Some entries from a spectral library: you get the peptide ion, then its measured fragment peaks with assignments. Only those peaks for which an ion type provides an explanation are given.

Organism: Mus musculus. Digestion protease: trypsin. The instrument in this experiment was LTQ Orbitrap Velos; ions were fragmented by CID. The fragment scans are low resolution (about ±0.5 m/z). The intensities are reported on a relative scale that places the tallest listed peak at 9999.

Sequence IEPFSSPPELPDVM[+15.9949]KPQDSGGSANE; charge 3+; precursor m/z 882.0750
516.24 : 1345 y6-H2O+
619.18 : 1295 y12++
661.50 : 2290 b6+
774.41 : 8608 y15++
831.36 : 2032 y16++
833.57 : 1334 b15-H2O++
855.64 : 1412 b8+
864.35 : 5751 y9+
961.45 : 5707 y10+
992.51 : 9999 y19++
1036.05 : 1970 y20++
1056.13 : 1628 b19++
1072.49 : 1317 y11-NH3+
1089.69 : 1330 y11+
1097.58 : 2929 b10+
1147.72 : 2171 b22-H2O++
1201.53 : 3056 y23++
1249.46 : 2066 b24++
Est. probability: 0.98